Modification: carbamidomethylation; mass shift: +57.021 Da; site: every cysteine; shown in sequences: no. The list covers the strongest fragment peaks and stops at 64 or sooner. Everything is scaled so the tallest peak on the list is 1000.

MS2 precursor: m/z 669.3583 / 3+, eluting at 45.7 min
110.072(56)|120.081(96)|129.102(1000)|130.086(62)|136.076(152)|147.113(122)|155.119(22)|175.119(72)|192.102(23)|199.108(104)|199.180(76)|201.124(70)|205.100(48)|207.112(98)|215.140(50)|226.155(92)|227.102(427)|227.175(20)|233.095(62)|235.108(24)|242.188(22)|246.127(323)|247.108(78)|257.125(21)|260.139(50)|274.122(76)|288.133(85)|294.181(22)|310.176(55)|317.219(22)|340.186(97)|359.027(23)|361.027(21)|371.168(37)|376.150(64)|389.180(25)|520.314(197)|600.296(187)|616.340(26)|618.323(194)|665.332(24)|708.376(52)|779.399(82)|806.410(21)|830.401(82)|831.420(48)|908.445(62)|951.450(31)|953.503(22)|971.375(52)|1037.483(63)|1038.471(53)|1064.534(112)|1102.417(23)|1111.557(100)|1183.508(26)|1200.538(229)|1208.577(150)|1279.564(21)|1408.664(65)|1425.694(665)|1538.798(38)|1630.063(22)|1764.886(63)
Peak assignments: 147.113 = y1 +K, 317.219 = y3 +GL, 616.340 = y6 +NNA, 779.399 = y7 +Y, 908.445 = y8 +E, 1037.483 = y9 +E, 1200.538 = y10 +Y, 1425.694 = y12 +PK, 1538.798 = y13 +I, 1764.886 = y15 +PE, 242.188 = b2 +IK, 129.102 = y1-H2O, 130.086 = y1-NH3, 1183.508 = y10-NH3, 1408.664 = y12-NH3, 340.186 = int PEI, 136.076 = immonium Y
Putative IDs:
1) IKPEIPKYEEYNNAGLK (0.99)
Chemical formula: C92H144N22O28; Monoisotopic mass: 2005.0520 Da; Explained intensity: 44%; Bonds covered: 10 of 16; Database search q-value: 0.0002; Taxon: Apis mellifera; Order not fixed by the main ion series: I1-K2, P3-E4, P6-K7, N12-A14, G15-L16

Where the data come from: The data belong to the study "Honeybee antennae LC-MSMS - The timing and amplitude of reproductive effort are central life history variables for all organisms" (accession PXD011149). The sample material stems from Apis mellifera. Enzyme used for proteolysis: trypsin. MS/MS acquired on Q Exactive.